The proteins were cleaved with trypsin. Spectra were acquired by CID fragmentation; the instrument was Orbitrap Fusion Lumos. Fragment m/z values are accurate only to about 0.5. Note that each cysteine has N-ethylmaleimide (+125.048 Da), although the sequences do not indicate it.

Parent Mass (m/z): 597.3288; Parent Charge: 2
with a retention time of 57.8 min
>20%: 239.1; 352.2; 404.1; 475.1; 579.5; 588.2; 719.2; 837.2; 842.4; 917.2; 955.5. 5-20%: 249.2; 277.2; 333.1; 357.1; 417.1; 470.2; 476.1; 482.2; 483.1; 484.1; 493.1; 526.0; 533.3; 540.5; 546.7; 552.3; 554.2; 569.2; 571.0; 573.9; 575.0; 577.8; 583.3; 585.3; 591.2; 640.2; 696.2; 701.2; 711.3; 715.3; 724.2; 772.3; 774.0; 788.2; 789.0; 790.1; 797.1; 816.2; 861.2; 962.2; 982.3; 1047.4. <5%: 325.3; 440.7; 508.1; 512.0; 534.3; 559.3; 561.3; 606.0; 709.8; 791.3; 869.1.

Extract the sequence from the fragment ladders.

Since the precursor at m/z 597.3288 has charge 2+, its neutral mass is 1192.643 Da.

Reading the y ions from the C-terminus, with water plus a proton (19.018) as the start:
y 333.1: +314.1 = possibly K/Q + W
y 404.1: +71.0 = A
y 475.1: +71.0 = A
y 816.2: +341.1 = possibly C(+125.05) + L/I
y 917.2: +101.0 = T
Subtracting the last y ion from MH+: 276.5 = possibly E + F, or E + M(+15.99), or L/I + Y

The b ladder begins at 1.007 (a proton) and is read from the N-terminus:
b2 277.2: +276.2 = possibly E + F, or E + M(+15.99), or L/I + Y
b4 493.1: +215.9 = possibly D + T, or E + S
b5 606.0: +112.9 = L/I
b6 719.2: +113.2 = L/I
b7 790.1: +70.9 = A
b8 861.2: +71.1 = A
b9 962.2: +101.0 = T
Whole peptide (MH+, less water) minus the last b ion: 213.4 = possibly G + R, or N + V

From b 493.1, y 816.2 and the neutral mass: 114.6 = D

Combined: [276.2]TDLLAAT[213.4]. These steps give only the mass of each gap. Each L may be isoleucine.

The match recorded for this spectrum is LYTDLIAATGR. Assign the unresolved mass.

276.2 = LY (calculated 276.147)
213.4 = GR (calculated 213.123)
Whole peptide: calculated 1192.645 Da, measured 1192.643.

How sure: 99%
Assignments: a2 (249.2); b2 (277.2); y3 (333.1); y4 (404.1); y5 (475.1); y5 M+1 (476.1); b4 (493.1); b5 (606.0); y7 or b6-H2O (701.2); b6 (719.2); b7-H2O (772.3); b7 (790.1); b7 M+1 (791.3); y8 (816.2); b8 (861.2); y9 (917.2); b9 (962.2)